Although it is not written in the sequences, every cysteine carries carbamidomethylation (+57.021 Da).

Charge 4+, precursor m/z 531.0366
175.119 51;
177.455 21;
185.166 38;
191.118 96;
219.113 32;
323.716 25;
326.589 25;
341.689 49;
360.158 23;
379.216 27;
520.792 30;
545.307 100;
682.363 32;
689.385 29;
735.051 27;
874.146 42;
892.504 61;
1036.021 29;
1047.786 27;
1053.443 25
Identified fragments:
545.307 → b5+
191.118 → a2+
892.504 → y8+
175.119 → y1+
341.689 → y6++
682.363 → y6+
219.113 → b2+
Rank 1: FALVNEAHSLFPLHGLAER
Certainty: 0.90
PTMs: none
Elemental formula: C98H149N27O26
Error: +0.3 ppm
Share of listed intensity explained: 53%
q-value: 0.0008
Organism: Pseudomonas aeruginosa
Measured neutral mass: 2120.117 Da
Residues the ladder does not order: F1-A2, L3-N5, E6-F11, P12-L13, H14-E18

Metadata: The sample originates from Pseudomonas aeruginosa BWHPSA046. Conditions of this sample: strain: PAO1; material: total cell lysate; extract: streptavidin enrichment of desthiobiotin-clicked proteins. For digestion, trypsin was used. Tandem mass spectra were obtained on Q Exactive Plus. Note that fragments of known charge are reported as if singly charged.